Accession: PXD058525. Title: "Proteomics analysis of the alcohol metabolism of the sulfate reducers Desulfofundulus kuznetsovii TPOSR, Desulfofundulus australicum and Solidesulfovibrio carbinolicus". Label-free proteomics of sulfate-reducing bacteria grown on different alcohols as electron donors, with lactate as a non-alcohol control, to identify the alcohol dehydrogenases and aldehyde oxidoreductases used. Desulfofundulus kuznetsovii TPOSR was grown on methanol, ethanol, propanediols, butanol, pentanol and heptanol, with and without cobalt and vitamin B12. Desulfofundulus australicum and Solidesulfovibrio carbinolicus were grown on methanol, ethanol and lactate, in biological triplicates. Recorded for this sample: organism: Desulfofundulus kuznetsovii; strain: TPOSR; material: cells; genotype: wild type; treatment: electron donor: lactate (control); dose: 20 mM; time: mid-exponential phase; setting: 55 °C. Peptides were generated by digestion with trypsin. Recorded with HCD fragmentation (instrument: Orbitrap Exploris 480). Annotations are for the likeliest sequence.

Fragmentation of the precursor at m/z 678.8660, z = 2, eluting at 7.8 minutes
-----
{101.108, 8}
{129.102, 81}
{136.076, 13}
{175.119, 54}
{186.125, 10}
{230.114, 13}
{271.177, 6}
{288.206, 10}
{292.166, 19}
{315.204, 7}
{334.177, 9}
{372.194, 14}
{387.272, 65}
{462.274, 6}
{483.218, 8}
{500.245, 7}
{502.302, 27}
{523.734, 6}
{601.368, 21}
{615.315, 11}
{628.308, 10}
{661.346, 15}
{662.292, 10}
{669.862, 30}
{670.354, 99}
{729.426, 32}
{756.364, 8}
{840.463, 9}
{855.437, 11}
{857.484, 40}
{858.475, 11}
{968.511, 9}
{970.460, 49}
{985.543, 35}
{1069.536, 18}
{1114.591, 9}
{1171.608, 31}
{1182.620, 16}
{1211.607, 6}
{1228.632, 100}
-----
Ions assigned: y1 +R at 175.119, y2 +I at 288.206, y3 +V at 387.272, y4 +D at 502.302, y5 +V at 601.368, y6 +Q at 729.426, y7 +Q at 857.484, y8 +Q at 985.543, y9 +E at 1114.591, y10 +G at 1171.608, y11 +G at 1228.632, b2 +KG at 186.125, b4 +GE at 372.194, b5 +Q at 500.245, b6 +Q at 628.308, b7 +Q at 756.364, b8 +V at 855.437, b9 +D at 970.460, b10 +V at 1069.536, b11 +I at 1182.620, y2-17 at 271.177, y7-17 at 840.463, y8-17 at 968.511, y11-17 at 1211.607, b5-17 at 483.218, a1 at 101.108, p-18^2 at 669.862, p-17^2 at 670.354
Peptide candidates:
- KGGEQQQVDVIR	99%
Formula: C56H97N19O20
Error: +1.3 ppm
Intensity explained: 79%
Cleavages seen: 11 of 11
Order not shown by the fragments: none